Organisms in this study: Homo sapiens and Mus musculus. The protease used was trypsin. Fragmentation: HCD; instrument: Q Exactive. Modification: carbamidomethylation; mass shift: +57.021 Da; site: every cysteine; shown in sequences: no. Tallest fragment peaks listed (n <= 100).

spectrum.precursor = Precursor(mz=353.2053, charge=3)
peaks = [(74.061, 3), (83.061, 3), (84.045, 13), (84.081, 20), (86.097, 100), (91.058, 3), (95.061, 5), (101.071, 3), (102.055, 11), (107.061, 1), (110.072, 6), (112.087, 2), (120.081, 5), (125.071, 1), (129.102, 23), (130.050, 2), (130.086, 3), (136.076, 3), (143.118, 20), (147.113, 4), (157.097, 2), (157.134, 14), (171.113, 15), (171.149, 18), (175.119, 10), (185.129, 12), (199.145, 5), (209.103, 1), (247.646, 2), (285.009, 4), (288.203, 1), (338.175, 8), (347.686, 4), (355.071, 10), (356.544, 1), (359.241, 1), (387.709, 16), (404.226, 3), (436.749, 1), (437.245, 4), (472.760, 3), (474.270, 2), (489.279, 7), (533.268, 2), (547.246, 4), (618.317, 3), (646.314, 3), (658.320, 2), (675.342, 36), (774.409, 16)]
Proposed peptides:
- IAVVGEGREK | high, 99%
PTMs: none; Monoisotopic mass: 1056.5928 Da; Mass error: +1.2 ppm; Share of listed intensity explained: 82%; Measured neutral mass: 1056.594 Da; Order not shown by the fragments: G7-E9
Ion assignments: y1 = 147.113, y1++ = 74.061, y4 = 489.279, y5 = 618.317, y6 = 675.342, y6++ = 338.175, y7 = 774.409, y7++ = 387.709, y8++ = 437.245, y9++ = 472.760, b2 = 185.129, y1-H2O = 129.102, y1-NH3 = 130.086, y6-NH3 = 658.320, a2 = 157.134, AV-CO internal = 143.118, VG internal = 157.097, AV internal = 171.113, VV-CO internal = 171.149, VV internal = 199.145, immonium E-H2O = 84.045, immonium K-NH3 = 84.081, immonium L/I = 86.097, immonium E = 102.055, immonium R-NH3 = 112.087